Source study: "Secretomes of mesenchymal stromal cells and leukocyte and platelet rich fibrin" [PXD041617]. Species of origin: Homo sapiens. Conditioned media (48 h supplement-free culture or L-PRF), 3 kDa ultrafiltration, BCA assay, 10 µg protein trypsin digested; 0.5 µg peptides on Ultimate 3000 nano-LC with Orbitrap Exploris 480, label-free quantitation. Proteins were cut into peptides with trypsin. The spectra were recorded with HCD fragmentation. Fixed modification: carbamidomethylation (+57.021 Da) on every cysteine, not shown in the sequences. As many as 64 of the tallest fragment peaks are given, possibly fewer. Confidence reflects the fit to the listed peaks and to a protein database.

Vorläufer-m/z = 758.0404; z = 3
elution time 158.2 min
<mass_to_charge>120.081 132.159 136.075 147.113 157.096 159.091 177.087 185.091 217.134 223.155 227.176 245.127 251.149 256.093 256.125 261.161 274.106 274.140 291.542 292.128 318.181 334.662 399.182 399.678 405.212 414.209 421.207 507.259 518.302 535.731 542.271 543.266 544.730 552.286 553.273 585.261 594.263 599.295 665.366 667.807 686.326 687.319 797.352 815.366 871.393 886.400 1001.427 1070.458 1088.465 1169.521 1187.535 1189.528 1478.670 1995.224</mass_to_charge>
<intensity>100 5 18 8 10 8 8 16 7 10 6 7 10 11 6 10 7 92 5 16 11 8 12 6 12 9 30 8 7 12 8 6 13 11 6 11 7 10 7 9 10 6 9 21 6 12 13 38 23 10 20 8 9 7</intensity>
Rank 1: HIYQGSEADSVFSGFLIFPSA
Certainty: 90%
Not ruled out: n/a
Calculated mass: 2271.0848 Da
Bonds covered: 15 of 20
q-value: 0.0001
Peptide ends: one end was not made by the enzyme
Residues the ladder does not order: H1-I2, S13-G14, F15-I17, S20-A21
Identified fragments: y2 (177.087), y3 (274.140), y4 (421.207), b2 (251.149), b3 (414.209), b4 (542.271), b5 (599.295), b6 (686.326), b7 (815.366), b8 (886.400), b9 (1001.427), b10 (1088.465), b10++ (544.730), b11 (1187.535), b11++ (594.263), b12++ (667.807), b14 (1478.670), y3-H2O (256.125), b6-H2O++ (334.662), b7-H2O (797.352), b7-H2O++ (399.182), b7-NH3++ (399.678), b10-H2O (1070.458), b10-H2O++ (535.731), b11-H2O (1169.521), b11-H2O++ (585.261), a2 (223.155), PS-CO internal (157.096), PS internal (185.091), FP-CO internal (217.134), LI internal (227.176), FP internal (245.127), FL internal (261.161), YQ internal (292.128), GFL internal (318.181), IYQ internal (405.212), immonium F (120.081), immonium Y (136.075)